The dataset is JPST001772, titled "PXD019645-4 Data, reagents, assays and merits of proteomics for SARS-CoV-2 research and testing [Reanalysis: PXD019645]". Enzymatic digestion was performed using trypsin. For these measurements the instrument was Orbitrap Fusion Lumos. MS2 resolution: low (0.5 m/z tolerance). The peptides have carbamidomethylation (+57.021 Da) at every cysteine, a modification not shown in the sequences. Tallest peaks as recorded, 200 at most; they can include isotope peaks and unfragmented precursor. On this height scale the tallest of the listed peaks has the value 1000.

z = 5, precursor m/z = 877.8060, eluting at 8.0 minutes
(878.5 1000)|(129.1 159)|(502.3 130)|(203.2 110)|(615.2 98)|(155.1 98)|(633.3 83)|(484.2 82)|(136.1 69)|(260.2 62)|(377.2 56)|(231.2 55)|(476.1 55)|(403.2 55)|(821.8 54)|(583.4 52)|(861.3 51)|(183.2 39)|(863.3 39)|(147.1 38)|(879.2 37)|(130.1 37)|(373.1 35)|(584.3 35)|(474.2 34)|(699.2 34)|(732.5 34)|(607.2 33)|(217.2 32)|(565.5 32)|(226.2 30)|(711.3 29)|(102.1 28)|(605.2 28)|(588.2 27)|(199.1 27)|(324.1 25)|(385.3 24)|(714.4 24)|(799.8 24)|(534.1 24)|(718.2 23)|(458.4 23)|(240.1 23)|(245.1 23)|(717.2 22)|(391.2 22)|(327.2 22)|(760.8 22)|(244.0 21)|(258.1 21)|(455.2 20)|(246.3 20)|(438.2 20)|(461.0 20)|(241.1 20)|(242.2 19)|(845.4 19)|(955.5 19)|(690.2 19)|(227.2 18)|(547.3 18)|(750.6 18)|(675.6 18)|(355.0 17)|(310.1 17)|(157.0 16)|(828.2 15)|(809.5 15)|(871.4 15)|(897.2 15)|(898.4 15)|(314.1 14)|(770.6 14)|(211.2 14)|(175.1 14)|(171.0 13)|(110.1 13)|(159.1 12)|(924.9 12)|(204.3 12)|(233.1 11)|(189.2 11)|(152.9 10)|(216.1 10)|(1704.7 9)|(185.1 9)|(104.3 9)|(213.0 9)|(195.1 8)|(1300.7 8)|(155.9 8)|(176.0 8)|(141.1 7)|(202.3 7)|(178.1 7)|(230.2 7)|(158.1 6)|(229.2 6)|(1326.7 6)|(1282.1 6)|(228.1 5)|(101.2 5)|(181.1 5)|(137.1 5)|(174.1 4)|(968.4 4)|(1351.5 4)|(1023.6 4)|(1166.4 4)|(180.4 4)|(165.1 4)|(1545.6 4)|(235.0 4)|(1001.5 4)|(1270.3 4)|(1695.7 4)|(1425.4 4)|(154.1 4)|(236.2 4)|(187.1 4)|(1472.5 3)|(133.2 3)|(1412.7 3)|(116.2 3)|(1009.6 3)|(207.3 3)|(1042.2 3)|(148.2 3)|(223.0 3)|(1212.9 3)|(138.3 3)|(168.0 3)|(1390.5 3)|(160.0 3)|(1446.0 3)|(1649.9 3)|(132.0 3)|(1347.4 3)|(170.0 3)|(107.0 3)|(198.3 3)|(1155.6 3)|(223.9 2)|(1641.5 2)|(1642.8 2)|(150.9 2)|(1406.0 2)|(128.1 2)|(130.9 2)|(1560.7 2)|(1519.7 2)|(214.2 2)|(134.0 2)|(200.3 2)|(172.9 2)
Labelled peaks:
  147.1 y1
  260.2 y2
  373.1 y3
  583.4 y5
  711.3 y6
  955.5 y8
  821.8 y14++
  231.2 b2
  732.5 b6
  861.3 b7
  129.1 y1-H2O
  213.0 b2-H2O
  203.2 a2
  136.1 imm Y
Potential peptides:
- VMEEKDEYSSSETTGEKPEQNDDDTIKSQEEDQPIIIK, probability 0.90
Formula: C182H290N46O77S
Monoisotopic mass: 4383.9912 Da
Mass error: +0.6 ppm
Backbone bonds with an ion: 10 of 37
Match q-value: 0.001
Stretches of unproven order: V1-M2, E3-D6, Y8-D24, T25-E30, E31-D32, P34-I35